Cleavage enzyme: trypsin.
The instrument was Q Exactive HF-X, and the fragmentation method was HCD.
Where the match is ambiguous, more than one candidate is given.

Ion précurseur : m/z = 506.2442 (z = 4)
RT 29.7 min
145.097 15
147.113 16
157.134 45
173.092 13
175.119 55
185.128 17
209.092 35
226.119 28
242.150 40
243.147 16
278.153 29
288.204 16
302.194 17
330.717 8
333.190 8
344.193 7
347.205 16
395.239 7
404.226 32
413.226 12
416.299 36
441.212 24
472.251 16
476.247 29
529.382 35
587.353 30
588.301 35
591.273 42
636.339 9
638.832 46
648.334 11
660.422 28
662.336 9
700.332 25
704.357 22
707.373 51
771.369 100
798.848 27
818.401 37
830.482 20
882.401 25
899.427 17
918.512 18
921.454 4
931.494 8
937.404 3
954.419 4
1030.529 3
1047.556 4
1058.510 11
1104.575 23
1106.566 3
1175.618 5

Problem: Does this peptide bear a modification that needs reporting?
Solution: No modification to report.

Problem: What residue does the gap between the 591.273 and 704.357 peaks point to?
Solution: Peak-to-peak difference 113.084; matches leucine or isoleucine (L/I), residue mass 113.084.

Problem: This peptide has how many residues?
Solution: 17 residues long.

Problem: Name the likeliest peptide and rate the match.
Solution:
1. KELDHEDSHLNLDETAR: 99%

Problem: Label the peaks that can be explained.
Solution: 175.119: y1, 347.205: y3, 476.247: y4, 591.273: y5, 700.332: y12++, 704.357: y6, 818.401: y7, 931.494: y8, 954.419: b8
Likely also present: NKTAGEEEMIKIR (3+), giving 243.147: b2, 288.204: y2, 344.193: b3, 416.299: y3, 472.251: b5, 529.382: y4, 660.422: y5, 918.512: y7, 1047.556: y8, 1104.575: y9, 1175.618: y10